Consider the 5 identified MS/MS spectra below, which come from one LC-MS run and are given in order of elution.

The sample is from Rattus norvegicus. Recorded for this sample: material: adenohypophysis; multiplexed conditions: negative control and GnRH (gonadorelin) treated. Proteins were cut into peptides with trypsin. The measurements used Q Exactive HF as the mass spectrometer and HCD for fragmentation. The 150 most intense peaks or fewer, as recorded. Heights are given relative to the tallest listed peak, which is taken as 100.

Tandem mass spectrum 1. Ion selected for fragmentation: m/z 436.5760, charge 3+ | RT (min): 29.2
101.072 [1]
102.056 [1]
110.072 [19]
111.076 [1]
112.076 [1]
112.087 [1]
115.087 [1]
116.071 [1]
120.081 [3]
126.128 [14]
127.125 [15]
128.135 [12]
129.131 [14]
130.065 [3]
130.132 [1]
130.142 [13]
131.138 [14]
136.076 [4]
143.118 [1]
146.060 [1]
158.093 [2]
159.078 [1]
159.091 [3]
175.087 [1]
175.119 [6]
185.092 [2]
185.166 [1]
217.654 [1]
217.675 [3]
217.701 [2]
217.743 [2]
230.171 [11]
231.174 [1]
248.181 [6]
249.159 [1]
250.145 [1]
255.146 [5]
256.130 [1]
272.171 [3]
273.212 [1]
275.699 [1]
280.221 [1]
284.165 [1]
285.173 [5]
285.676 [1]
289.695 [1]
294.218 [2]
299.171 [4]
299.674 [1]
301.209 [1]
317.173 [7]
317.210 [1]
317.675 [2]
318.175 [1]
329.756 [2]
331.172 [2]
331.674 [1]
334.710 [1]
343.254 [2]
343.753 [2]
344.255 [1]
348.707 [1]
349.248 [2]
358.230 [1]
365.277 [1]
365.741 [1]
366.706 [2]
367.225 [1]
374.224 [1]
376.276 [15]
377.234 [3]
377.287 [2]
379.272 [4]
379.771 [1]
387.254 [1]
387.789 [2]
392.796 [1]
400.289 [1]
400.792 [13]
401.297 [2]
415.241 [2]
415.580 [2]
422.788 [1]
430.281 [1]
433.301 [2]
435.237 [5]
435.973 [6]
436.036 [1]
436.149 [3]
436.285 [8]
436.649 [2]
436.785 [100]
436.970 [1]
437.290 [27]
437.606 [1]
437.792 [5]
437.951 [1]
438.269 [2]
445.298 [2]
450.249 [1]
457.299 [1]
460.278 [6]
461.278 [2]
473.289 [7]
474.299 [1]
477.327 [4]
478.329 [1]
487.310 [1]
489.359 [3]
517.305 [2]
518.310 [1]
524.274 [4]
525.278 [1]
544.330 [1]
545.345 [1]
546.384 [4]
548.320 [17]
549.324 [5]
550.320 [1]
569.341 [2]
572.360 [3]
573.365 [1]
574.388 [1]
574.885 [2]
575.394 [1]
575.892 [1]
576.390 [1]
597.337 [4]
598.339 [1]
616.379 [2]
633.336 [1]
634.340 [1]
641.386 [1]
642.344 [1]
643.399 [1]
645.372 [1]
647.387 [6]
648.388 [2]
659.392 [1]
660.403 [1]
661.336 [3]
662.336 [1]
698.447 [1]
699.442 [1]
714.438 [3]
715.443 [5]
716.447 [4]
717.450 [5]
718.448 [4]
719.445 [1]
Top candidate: (tmt)-FM(ox)HVLYPR
Estimated confidence: 99%
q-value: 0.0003
Order not fixed by the main ion series: L5-Y6
Ions assigned:
110.072 → immonium H
111.076 → immonium H M+1
112.087 → immonium R-NH3
120.081 → immonium F
126.128 → tag reporter
127.125 → tag reporter
128.135 → tag reporter
129.131 → tag reporter
130.132 → tag reporter
130.142 → tag reporter
131.138 → tag reporter
136.076 → immonium Y
158.093 → y1-NH3
175.119 → y1
230.171 → tag ion
231.174 → tag ion M+1
255.146 → y2-NH3
272.171 → y2
331.172 → b3^2
331.674 → b3^2 M+1
349.248 → a1
377.234 → b1
415.241 → precursor-CH4SO^3
460.278 → b2-CH4SO
461.278 → b2-CH4SO M+1
524.274 → b2
525.278 → b2 M+1
548.320 → y4
549.324 → y4 M+1
597.337 → b3-CH4SO
598.339 → b3-CH4SO M+1
633.336 → a3
634.340 → a3 M+1
647.387 → y5
648.388 → y5 M+1
661.336 → b3
662.336 → b3 M+1

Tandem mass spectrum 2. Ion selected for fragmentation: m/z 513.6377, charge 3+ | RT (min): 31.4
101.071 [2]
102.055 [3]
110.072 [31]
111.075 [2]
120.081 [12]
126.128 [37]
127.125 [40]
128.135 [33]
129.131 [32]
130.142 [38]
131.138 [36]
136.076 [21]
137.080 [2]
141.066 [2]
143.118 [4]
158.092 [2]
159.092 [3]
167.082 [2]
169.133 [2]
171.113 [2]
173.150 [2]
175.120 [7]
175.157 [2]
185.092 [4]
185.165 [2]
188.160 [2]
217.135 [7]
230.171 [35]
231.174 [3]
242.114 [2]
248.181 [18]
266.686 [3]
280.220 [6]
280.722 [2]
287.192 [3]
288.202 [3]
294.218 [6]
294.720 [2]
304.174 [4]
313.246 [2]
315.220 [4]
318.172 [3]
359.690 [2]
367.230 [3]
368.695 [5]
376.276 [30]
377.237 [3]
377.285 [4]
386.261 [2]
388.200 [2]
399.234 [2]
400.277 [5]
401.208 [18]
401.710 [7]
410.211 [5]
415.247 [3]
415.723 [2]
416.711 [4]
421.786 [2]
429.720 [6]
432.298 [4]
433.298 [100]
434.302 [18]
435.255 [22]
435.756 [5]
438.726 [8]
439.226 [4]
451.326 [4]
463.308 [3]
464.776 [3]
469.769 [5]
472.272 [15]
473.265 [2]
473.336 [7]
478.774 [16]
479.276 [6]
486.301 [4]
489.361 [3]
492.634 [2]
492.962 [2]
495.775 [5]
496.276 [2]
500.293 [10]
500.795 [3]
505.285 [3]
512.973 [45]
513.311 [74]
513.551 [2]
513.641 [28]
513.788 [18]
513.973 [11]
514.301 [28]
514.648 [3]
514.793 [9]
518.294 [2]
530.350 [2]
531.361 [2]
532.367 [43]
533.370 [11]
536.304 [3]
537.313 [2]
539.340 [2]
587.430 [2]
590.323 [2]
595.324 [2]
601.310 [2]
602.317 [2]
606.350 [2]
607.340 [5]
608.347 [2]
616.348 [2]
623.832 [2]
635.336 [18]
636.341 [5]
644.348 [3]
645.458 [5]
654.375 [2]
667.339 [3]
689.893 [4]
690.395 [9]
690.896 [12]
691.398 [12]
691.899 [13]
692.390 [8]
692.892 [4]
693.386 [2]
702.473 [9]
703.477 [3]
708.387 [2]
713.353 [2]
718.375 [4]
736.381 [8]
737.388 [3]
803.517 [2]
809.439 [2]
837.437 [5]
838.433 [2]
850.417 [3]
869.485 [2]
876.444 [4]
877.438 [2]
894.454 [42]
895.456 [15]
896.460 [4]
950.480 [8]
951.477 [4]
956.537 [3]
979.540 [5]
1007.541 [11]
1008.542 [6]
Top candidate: (tmt)-GQGYTTGLVGK(tmt)
Estimated confidence: 99%
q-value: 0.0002
Order not fixed by the main ion series: none
Ions assigned:
101.071 → immonium Q
126.128 → tag reporter
127.125 → tag reporter
128.135 → tag reporter
129.131 → tag reporter
130.142 → tag reporter
131.138 → tag reporter
136.076 → immonium Y
137.080 → immonium Y M+1
143.118 → internal GL-CO
171.113 → internal GL
230.171 → tag ion
231.174 → tag ion M+1
266.686 → y3^2
287.192 → b1
376.276 → y1
415.247 → b2
433.298 → y2
434.302 → y2 M+1
472.272 → b3
532.367 → y3
533.370 → y3 M+1
607.340 → a4
608.347 → a4 M+1
635.336 → b4
636.341 → b4 M+1
702.473 → y5
703.477 → y5 M+1
708.387 → a5
718.375 → b5-H2O
736.381 → b5
737.388 → b5 M+1
803.517 → y6
809.439 → a6
837.437 → b6
838.433 → b6 M+1
876.444 → b7-H2O
894.454 → b7
895.456 → b7 M+1
896.460 → b7 M+2
979.540 → a8
1007.541 → b8
1008.542 → b8 M+1

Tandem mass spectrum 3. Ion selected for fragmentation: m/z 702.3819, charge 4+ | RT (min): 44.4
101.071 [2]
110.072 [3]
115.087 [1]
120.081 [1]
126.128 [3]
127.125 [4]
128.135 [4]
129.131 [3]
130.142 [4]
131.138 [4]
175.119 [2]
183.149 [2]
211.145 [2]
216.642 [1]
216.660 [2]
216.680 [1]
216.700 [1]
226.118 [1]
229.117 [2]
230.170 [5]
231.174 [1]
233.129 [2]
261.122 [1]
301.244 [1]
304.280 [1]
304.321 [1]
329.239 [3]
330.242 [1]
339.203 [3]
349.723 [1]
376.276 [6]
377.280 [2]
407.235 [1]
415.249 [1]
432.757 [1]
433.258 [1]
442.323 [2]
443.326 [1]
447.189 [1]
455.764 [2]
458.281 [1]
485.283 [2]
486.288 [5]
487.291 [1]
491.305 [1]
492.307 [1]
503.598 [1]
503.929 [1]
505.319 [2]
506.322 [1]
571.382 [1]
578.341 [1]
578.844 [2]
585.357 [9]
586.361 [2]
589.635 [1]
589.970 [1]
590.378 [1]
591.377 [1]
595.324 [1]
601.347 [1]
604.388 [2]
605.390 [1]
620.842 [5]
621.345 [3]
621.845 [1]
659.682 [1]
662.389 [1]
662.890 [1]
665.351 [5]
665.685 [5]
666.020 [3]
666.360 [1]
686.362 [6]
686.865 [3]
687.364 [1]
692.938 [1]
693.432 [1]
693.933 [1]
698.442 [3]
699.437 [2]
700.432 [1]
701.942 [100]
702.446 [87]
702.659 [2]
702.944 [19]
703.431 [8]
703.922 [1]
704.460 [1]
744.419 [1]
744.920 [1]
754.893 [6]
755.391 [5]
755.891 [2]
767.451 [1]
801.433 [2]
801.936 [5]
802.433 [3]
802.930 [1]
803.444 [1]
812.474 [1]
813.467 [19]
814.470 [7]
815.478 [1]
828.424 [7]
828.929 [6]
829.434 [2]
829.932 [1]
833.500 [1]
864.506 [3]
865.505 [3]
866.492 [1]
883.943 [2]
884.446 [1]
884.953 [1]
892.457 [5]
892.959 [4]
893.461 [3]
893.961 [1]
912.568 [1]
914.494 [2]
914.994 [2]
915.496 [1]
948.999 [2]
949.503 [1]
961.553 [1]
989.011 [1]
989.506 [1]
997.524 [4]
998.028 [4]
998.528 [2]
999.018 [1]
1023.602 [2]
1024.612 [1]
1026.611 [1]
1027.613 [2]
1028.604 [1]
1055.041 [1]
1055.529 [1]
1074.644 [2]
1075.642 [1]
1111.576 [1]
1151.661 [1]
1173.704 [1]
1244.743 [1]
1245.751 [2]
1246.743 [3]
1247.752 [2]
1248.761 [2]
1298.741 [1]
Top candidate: (tmt)-NAAVIDPLQFHMGVDRPGVTNVAR
Estimated confidence: 99%
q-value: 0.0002
Order not fixed by the main ion series: N1-A2, G13-D15, P17-A23
Ions assigned:
101.071 → immonium Q
110.072 → immonium H
120.081 → immonium F
126.128 → tag reporter
127.125 → tag reporter
128.135 → tag reporter
129.131 → tag reporter
130.142 → tag reporter
131.138 → tag reporter
175.119 → y1
183.149 → internal PL-CO
211.145 → internal PL
229.117 → internal ID
230.170 → tag ion
231.174 → tag ion M+1
339.203 → internal PLQ
407.235 → y8^2
415.249 → b2
485.283 → y9^2
486.288 → b3
487.291 → b3 M+1
503.598 → y14^3
503.929 → y14^3 M+1
585.357 → b4
586.361 → b4 M+1
620.842 → y12^2
621.345 → y12^2 M+1
621.845 → y12^2 M+2
665.351 → b16^3
665.685 → b16^3 M+1
666.020 → b16^3 M+2
666.360 → b16^3 M+3
686.362 → y13^2
686.865 → y13^2 M+1
687.364 → y13^2 M+2
698.442 → b5
754.893 → y14^2
755.391 → y14^2 M+1
755.891 → y14^2 M+2
813.467 → b6
814.470 → b6 M+1
815.478 → b6 M+2
828.424 → y15^2
828.929 → y15^2 M+1
829.434 → y15^2 M+2
829.932 → y15^2 M+3
883.943 → y16-NH3^2
884.446 → y16-NH3^2 M+1
884.953 → y16-NH3^2 M+2
892.457 → y16^2
892.959 → y16^2 M+1
893.461 → y16^2 M+2
893.961 → y16^2 M+3
948.999 → y17^2
949.503 → y17^2 M+1
989.011 → b16-NH3^2
989.506 → b16-NH3^2 M+1
997.524 → b16^2
998.028 → b16^2 M+1
998.528 → b16^2 M+2
1023.602 → b8
1024.612 → b8 M+1
1055.041 → y19^2
1111.576 → y20^2
1151.661 → b9
1298.741 → b10

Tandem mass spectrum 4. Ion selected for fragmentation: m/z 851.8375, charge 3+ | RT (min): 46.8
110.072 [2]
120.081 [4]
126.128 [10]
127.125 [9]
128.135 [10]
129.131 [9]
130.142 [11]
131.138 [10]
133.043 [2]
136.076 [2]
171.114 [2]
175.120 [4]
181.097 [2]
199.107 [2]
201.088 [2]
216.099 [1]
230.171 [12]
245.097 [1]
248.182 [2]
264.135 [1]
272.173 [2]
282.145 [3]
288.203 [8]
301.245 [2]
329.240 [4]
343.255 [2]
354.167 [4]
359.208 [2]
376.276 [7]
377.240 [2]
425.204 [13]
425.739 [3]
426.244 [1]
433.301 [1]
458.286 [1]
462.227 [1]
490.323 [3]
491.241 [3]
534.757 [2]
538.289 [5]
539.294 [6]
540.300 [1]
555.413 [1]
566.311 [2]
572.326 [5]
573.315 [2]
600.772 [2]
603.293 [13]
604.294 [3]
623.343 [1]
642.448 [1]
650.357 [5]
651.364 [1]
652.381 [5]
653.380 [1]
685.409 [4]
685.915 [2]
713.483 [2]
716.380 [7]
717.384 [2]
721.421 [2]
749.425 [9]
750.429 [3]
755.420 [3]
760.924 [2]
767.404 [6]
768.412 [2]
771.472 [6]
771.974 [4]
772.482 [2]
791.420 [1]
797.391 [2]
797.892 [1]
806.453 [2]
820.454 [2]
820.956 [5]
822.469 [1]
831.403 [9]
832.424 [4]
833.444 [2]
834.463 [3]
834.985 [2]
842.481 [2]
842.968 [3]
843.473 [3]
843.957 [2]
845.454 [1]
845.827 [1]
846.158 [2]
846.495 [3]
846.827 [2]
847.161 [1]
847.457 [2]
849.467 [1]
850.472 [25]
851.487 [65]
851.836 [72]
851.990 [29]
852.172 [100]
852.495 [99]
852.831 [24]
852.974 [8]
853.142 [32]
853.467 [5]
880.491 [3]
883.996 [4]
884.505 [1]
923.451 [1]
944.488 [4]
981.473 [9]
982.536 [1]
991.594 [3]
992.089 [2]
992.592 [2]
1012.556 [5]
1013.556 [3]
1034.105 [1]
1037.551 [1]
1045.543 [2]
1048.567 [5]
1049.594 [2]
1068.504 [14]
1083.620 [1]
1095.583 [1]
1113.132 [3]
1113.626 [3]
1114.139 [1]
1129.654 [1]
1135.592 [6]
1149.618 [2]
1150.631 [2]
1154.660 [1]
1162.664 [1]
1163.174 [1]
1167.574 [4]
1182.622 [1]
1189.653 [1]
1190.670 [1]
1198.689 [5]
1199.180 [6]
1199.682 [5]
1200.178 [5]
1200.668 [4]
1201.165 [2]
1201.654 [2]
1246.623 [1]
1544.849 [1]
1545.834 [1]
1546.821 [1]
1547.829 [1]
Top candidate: (tmt)-VQDILSGIEK(tmt)PQVSNIQAR
Estimated confidence: 90%
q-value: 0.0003
Order not fixed by the main ion series: Q2-D3, L5-S6, G7-K10, P11-N15, I16-A18
Ions assigned:
126.128 → tag reporter
127.125 → tag reporter
128.135 → tag reporter
129.131 → tag reporter
130.142 → tag reporter
131.138 → tag reporter
175.120 → y1
230.171 → tag ion
301.245 → a1
329.240 → b1
572.326 → b3
685.409 → b4
771.472 → b10^2
771.974 → b10^2 M+1
772.482 → b10^2 M+2
834.985 → y13^2
845.827 → precursor-H2O^3
846.158 → precursor-H2O^3 M+1
846.495 → precursor-H2O^3 M+2
846.827 → precursor-H2O^3 M+3
851.836 → precursor^3
852.172 → precursor^3 M+1
991.594 → y16^2
992.089 → y16^2 M+1
992.592 → y16^2 M+2
1012.556 → y9
1013.556 → y9 M+1
1034.105 → b15^2
1113.132 → y18^2
1113.626 → y18^2 M+1

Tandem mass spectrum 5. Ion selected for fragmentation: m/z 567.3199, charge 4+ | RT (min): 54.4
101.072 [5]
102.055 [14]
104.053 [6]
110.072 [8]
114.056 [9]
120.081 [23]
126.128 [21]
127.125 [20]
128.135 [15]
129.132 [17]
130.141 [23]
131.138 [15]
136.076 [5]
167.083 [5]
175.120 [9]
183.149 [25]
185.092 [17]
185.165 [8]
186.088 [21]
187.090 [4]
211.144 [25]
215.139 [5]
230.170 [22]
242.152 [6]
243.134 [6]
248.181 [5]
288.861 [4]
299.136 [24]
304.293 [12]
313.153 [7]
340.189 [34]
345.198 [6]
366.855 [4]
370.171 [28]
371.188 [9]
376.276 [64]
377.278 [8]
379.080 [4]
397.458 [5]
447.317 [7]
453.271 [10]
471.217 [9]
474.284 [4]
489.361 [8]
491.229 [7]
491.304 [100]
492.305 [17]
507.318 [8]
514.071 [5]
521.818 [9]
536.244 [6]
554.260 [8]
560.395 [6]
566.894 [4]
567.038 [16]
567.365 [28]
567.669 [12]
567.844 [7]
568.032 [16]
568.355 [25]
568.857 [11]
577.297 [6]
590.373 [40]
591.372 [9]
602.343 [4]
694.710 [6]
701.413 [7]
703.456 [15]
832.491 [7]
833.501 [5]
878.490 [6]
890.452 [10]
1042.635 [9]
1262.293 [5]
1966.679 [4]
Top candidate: (ac)-AANATTNPSQLLPLELVDK(tmt)
Estimated confidence: 99%
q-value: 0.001
Order not fixed by the main ion series: T6-L12, P13-L14
Ions assigned:
101.072 → immonium Q
102.055 → immonium E
114.056 → b1
126.128 → tag reporter
127.125 → tag reporter
128.135 → tag reporter
129.132 → tag reporter
130.141 → tag reporter
131.138 → tag reporter
167.083 → b2-H2O
183.149 → internal LP-CO
185.092 → b2
186.088 → internal AN
187.090 → internal AN M+1
211.144 → internal LP
215.139 → internal LE-CO
230.170 → tag ion
242.152 → internal QL
243.134 → internal LE
299.136 → b3
313.153 → internal TNP
340.189 → internal PLE
370.171 → b4
376.276 → y1
377.278 → y1 M+1
453.271 → internal LPLE
471.217 → b5
474.284 → y2-NH3
491.304 → y2
492.305 → y2 M+1
521.818 → y7^2
554.260 → b6-H2O
590.373 → y3
591.372 → y3 M+1
703.456 → y4
832.491 → y5
833.501 → y5 M+1
1042.635 → y7